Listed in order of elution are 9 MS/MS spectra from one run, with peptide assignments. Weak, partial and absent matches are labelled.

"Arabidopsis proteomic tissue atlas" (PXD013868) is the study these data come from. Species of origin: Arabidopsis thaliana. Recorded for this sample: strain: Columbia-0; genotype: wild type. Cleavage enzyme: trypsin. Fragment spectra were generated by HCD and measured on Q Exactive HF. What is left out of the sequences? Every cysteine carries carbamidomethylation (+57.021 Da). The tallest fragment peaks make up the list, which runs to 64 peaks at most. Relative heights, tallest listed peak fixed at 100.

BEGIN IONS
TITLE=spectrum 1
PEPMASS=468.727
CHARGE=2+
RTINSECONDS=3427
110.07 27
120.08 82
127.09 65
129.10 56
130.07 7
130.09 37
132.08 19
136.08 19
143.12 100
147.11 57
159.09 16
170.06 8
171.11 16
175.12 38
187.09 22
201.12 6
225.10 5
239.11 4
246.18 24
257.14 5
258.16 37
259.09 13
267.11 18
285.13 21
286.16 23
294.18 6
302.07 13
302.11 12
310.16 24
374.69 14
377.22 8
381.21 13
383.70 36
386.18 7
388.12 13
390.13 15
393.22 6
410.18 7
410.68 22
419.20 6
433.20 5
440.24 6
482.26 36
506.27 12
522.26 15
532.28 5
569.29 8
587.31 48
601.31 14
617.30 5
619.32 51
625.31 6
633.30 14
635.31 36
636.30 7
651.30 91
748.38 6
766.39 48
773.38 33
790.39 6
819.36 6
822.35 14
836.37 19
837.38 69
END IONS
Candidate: VWEEM(+15.99)VK 99%
Modifications: oxidation on M5; Calculated monoisotopic mass: 935.4423 Da
Fragment annotation: y1-18 129.10 | y1-17 130.09 | y1 147.11 | imm. W 159.09 | y2 246.18 | a2 258.16 | b2 286.16 | y3 393.22 | y6-18^2+ 410.18 | y6-17^2+ 410.68 | y6^2+ 419.20 | y4 522.26 | y5-64 587.31 | y5 651.30 | y6-64 773.38 | y6-18 819.36 | y6 837.38

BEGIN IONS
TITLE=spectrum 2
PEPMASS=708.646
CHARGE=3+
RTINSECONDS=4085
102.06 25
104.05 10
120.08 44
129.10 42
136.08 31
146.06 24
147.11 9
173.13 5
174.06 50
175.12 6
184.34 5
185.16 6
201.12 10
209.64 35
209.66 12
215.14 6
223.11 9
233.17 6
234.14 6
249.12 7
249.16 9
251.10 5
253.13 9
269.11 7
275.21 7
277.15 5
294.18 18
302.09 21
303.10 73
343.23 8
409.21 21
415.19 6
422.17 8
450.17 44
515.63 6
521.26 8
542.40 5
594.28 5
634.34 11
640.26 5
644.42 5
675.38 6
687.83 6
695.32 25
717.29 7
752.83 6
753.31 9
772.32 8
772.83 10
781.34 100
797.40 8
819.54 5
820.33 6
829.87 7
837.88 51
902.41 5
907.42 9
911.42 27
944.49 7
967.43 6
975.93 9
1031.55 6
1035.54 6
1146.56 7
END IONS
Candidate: (+42.01)-MEFLGDSQNHDSSETEKK 99%
Modifications: acetylation on the N-terminus; Calculated monoisotopic mass: 2122.9113 Da
Fragment annotation: imm. E 102.06 | imm. M 104.05 | imm. F 120.08 | y1-18 129.10 | a1 146.06 | y1 147.11 | b1 174.06 | y2 275.21 | b2 303.10 | a3 422.17 | b3 450.17 | y5 634.34 | y12^2+ 695.32 | b6-18 717.29 | y13^2+ 752.83 | y14-17^2+ 772.83 | y14^2+ 781.34 | y15^2+ 837.88 | y16-18^2+ 902.41 | y16^2+ 911.42 | y17^2+ 975.93

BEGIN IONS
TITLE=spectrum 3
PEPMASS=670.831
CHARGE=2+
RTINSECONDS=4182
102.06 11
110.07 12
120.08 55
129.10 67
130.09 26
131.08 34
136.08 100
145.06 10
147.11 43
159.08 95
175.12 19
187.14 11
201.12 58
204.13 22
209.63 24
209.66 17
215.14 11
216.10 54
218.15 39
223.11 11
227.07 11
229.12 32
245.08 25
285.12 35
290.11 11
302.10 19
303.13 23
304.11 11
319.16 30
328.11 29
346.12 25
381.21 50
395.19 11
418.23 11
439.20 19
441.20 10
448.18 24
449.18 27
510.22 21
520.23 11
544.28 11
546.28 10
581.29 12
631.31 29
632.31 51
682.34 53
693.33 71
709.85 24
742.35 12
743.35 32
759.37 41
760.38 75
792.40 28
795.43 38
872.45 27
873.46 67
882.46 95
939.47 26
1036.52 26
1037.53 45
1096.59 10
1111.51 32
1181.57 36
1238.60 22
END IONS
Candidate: EDTLSLTYVDGK 99%
Modifications: none; Calculated monoisotopic mass: 1339.6507 Da
Fragment annotation: a1 102.06 | y1-18 129.10 | y1-17 130.09 | imm. Y 136.08 | y1 147.11 | y2 204.13 | b2-18 227.07 | b2 245.08 | y3 319.16 | b3-18 328.11 | b3 346.12 | y4 418.23 | b4-18 441.20 | y5 581.29 | y6 682.34 | b7-18 742.35 | b7 760.38 | y7 795.43 | y8 882.46 | y10 1096.59

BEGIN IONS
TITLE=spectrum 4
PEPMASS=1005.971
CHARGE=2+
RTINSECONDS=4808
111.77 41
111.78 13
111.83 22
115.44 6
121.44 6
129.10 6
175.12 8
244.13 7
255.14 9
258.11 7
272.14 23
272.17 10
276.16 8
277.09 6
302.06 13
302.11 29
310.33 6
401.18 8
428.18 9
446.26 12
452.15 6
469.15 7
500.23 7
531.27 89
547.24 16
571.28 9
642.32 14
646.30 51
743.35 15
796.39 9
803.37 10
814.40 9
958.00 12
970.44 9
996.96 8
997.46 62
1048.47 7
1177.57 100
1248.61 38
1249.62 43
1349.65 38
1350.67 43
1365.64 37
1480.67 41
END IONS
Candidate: RDENQLYIFADDCVPR 90%
Modifications: only the fixed ones; Calculated monoisotopic mass: 2009.9265 Da
Fragment annotation: y1 175.12 | y2-17 255.14 | b2 272.14 | y2 272.17 | b3 401.18 | y4 531.27 | y5 646.30 | precursor-18^2+ 996.96 | precursor-17^2+ 997.46 | b11 1365.64 | b12 1480.67
Probably co-isolated: AATSDTLTAPYNDLEAVEK, 2+, precursor 1004.99. Ions: b3 244.13 | y2 276.16 | y4 446.26 | b6 547.24 | y10 1177.57 | y11 1248.61 | y12 1349.65

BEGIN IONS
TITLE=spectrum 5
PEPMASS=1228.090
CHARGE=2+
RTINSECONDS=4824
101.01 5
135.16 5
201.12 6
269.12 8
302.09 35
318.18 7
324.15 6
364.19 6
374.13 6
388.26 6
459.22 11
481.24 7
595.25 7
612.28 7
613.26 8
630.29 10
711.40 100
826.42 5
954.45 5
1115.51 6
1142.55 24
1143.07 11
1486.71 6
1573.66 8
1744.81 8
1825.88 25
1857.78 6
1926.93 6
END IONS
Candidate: NGPPYTPLEFEQQQDPPELQK 90%
Modifications: none; Calculated monoisotopic mass: 2454.1703 Da
Fragment annotation: b3 269.12 | PPE internal 324.15 | y3 388.26 | PPYT internal 459.22 | b6-18 612.28 | b6-17 613.26 | b6 630.29 | y6 711.40 | y7 826.42 | y19^2+ 1142.55 | y12 1486.71 | b15 1744.81 | y15 1825.88 | y16 1926.93

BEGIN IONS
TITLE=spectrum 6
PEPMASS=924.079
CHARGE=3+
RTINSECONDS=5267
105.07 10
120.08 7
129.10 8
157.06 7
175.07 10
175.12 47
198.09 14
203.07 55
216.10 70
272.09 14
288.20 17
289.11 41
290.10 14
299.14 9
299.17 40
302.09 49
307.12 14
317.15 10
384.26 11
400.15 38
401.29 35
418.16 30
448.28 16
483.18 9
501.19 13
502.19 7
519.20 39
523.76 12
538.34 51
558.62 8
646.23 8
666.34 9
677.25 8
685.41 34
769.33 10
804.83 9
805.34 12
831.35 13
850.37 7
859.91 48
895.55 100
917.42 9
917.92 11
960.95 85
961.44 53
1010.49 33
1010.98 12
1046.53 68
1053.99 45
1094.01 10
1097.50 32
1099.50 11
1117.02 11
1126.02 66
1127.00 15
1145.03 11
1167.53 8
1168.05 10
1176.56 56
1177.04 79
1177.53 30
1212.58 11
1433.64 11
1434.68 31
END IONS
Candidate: SDSQTGSSVSDGSDQSSM(+15.99)DPIFHLLR isolated at M+1 90%
Modifications: oxidation on M18; Calculated monoisotopic mass: 2768.2195 Da
Fragment annotation: imm. F 120.08 | a2 175.07 | y1 175.12 | SQ-18 internal 198.09 | b2 203.07 | SQ internal 216.10 | b3-18 272.09 | y2 288.20 | b3 290.10 | SQT-18 internal 299.14 | SQT internal 317.15 | y3-17 384.26 | b4-18 400.15 | y3 401.29 | b4 418.16 | y7^2+ 448.28 | b5-18 501.19 | b5 519.20 | y4 538.34 | b7-17 646.23 | y11^2+ 666.34 | y5 685.41 | b9-18 831.35 | y15^2+ 859.91 | y7 895.55 | y16^2+ 917.42 | y16^2+ iso1 917.92 | y17^2+ 960.95 | y19^2+ 1053.99 | y20^2+ 1097.50 | y21-18^2+ 1117.02 | y21^2+ 1126.02 | y22-18^2+ 1167.53

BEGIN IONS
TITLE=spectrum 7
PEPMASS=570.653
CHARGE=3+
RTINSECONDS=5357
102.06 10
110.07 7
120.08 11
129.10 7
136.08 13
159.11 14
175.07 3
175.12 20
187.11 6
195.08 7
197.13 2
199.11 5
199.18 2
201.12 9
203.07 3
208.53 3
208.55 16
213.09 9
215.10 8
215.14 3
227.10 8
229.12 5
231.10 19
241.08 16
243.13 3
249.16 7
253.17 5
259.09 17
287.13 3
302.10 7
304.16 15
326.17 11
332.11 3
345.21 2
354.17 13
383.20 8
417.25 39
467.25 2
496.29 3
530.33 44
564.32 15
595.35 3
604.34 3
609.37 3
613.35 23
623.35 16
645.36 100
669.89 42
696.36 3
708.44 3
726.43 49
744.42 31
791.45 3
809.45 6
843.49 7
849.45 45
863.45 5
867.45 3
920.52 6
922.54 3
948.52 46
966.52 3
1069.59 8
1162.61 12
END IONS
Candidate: EEILRPEVVDLIER 99%
Modifications: none; Calculated monoisotopic mass: 1708.9359 Da
Fragment annotation: a1 102.06 | y1 175.12 | VD-28 internal 187.11 | PE-28 internal 199.11 | EV-28 internal 201.12 | VD internal 215.10 | EI-28 internal 215.14 | PE internal 227.10 | EV internal 229.12 | a2 231.10 | b2-18 241.08 | EI internal 243.13 | b2 259.09 | y2-17 287.13 | y2 304.16 | PEV internal 326.17 | b3-18 354.17 | RPE internal 383.20 | y3 417.25 | b4-18 467.25 | LRPE internal 496.29 | y4 530.33 | y10-18^2+ 604.34 | y10^2+ 613.35 | b5-18 623.35 | y5 645.36 | y11^2+ 669.89 | y12^2+ 726.43 | y6 744.42 | y7 843.49 | b7-18 849.45 | b7 867.45 | b8-18 948.52 | b8 966.52 | y9 1069.59 | b10-18 1162.61

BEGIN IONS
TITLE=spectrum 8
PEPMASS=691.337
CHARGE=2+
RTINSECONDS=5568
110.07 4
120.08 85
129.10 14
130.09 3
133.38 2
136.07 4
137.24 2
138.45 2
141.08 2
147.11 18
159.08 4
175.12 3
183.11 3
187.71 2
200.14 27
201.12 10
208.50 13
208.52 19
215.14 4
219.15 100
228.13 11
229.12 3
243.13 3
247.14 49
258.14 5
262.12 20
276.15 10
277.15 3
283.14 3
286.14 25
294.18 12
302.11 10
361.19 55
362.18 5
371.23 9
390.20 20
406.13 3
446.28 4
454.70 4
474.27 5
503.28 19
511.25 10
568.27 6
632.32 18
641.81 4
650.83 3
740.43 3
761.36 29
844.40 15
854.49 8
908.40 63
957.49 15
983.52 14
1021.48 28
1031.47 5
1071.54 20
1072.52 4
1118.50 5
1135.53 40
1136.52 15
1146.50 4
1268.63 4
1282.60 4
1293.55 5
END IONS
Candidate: VFNIM(+15.99)EELNEK 99%
Modifications: oxidation on M5; Calculated monoisotopic mass: 1380.6595 Da
Fragment annotation: imm. F 120.08 | y1-18 129.10 | y1-17 130.09 | y1 147.11 | NI-28 internal 200.14 | EL-28 internal 215.14 | a2 219.15 | NI internal 228.13 | EL internal 243.13 | b2 247.14 | y2-18 258.14 | FN internal 262.12 | y2 276.15 | b3 361.19 | y3 390.20 | M(+15.99)EE internal 406.13 | y7^2+ 454.70 | b4 474.27 | y4 503.28 | y8^2+ 511.25 | y9^2+ 568.27 | y5 632.32 | y10^2+ 641.81 | y6 761.36 | y7-64 844.40 | y7 908.40 | y8-64 957.49 | y8 1021.48 | y9-17 1118.50 | y9 1135.53 | y10 1282.60

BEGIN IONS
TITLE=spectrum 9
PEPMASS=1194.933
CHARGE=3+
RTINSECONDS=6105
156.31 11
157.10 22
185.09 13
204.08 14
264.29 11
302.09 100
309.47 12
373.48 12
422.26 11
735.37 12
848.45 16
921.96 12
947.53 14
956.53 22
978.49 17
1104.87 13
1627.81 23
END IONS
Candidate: SPPPVLVLHGHYGGCVGDLPSYDAFVLGGPYSVR 60%; else other 40%
Fragment annotation: a2 157.10 | b2 185.09 | y7 735.37 | y8 848.45 | b18^2+ 921.96 | y9 947.53 | b19^2+ 978.49 | y15 1627.81